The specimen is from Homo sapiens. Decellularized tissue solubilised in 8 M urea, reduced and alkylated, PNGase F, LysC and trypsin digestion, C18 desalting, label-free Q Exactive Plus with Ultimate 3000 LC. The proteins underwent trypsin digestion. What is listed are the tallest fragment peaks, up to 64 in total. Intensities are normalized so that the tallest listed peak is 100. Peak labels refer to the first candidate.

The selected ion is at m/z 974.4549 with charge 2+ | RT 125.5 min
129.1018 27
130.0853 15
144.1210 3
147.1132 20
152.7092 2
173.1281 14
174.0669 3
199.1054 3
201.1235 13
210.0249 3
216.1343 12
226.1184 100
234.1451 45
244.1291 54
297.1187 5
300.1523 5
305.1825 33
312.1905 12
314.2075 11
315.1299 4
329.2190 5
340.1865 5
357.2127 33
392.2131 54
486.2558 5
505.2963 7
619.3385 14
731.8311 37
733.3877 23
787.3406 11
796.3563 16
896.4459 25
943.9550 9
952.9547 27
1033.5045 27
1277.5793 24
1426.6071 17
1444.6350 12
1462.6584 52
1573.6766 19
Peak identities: 147.1132 -> y1, 234.1451 -> y2, 305.1825 -> y3, 392.2131 -> y4, 505.2963 -> y5, 619.3385 -> y6, 733.3877 -> y7, 896.4459 -> y8, 1033.5045 -> y9, 1277.5793 -> y11, 1462.6584 -> y13, 731.8311 -> y13++, 796.3563 -> y14++, 244.1291 -> b2, 357.2127 -> b3, 486.2558 -> b4, 129.1018 -> y1-H2O, 130.0853 -> y1-NH3, 1444.6350 -> y13-H2O, 1573.6766 -> y14-H2O, 787.3406 -> y14-H2O++, 226.1184 -> b2-H2O, 216.1343 -> a2, 329.2190 -> a3, 173.1281 -> int(LS-CO), 201.1235 -> int(LS), 297.1187 -> int(EGQ-H2O), 315.1299 -> int(EGQ)
Proposed peptides:
  [Carbamyl]-SLLEGQEDHYNNLSASK: highly likely, 90%
PTMs: carbamylation on the N-terminus | Molecular formula: C81H126N24O32 | Monoisotopic mass: 1946.8970 Da | Protein: Keratin, type I cytoskeletal 19 (KRT19, P08727) | Residues: 382-398 | Neutral mass: 1946.895 Da